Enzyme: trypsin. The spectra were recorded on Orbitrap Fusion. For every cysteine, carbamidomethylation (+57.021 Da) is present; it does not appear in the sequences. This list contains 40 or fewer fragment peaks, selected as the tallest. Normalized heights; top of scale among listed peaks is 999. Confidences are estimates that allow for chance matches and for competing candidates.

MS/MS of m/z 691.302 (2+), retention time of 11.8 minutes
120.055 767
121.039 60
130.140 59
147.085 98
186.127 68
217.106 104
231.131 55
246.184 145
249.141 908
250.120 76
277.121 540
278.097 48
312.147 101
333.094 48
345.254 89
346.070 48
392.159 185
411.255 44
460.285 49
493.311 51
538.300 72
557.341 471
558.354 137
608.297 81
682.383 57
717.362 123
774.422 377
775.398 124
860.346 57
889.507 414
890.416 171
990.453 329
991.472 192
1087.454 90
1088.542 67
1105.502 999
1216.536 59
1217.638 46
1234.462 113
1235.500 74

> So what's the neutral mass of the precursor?
Evaluating 2 × (m/z − 1.00728) gives 1380.589 Da.

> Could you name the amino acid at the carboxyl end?
Lysine (K).

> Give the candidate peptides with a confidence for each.
FEDTDGCPDVVK
Assignment confidence: high

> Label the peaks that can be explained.
246.184 is y2 | 277.121 is b2 | 333.094 is internal-DGC | 345.254 is y3 | 392.159 is b3 | 460.285 is y4 | 557.341 is y5 | 558.354 is y5+i | 717.362 is y6 | 990.453 is y9 | 991.472 is y9+i | 1087.454 is y10-H2O | 1105.502 is y10 | 1216.536 is y11-H2O | 1235.500 is b11